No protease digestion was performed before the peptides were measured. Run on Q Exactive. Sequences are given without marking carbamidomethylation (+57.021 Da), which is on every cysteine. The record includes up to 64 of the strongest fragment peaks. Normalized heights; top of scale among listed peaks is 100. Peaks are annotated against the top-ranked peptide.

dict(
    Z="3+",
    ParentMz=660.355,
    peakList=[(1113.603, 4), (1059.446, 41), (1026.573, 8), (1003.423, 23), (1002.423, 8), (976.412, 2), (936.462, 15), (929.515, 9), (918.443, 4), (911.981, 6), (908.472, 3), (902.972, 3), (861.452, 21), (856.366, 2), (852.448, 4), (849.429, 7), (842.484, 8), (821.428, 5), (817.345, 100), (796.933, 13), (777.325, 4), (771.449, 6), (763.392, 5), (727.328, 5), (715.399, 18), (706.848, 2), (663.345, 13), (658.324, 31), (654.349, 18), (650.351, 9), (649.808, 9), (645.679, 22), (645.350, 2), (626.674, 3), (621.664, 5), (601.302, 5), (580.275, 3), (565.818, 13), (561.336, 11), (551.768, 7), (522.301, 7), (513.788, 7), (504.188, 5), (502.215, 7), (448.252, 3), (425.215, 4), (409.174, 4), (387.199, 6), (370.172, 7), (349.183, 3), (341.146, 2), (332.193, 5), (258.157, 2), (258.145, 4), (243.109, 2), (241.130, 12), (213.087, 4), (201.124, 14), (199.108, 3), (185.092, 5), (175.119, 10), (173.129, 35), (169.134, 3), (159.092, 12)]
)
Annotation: {"175.119": "y1 +R", "349.183": "y3 +SS", "448.252": "y4 +V", "561.336": "y5 +L", "522.301": "y10(2+)", "565.818": "y11(2+) +S", "715.399": "y13(2+) +LW", "796.933": "y14(2+) +Y", "861.452": "y15(2+) +E", "626.674": "y16(3+) +R", "258.157": "b2 +TR", "387.199": "b3 +E", "663.345": "b5 +YL", "849.429": "b6 +W", "425.215": "b6(2+)", "936.462": "b7 +S", "902.972": "b16(2+)", "771.449": "y7-NH3", "842.484": "y8-NH3", "929.515": "y9-NH3", "1026.573": "y10-NH3", "513.788": "y10-NH3(2+)", "1113.603": "y11-NH3", "650.351": "y12-NH3(2+)", "852.448": "y15-H2O(2+)", "241.130": "b2-NH3", "370.172": "b3-NH3", "918.443": "b7-H2O", "551.768": "b9-H2O(2+)", "821.428": "a6", "654.349": "precursor-H2O(3+)", "185.092": "SP internal", "159.092": "imm. W"}
Assignment: TREYLWSPSAARLVSSR
Confidence: 99%
Alternative assignments: -
Molecular formula: C87H139N27O26
Theoretical neutral mass: 1978.0385 Da
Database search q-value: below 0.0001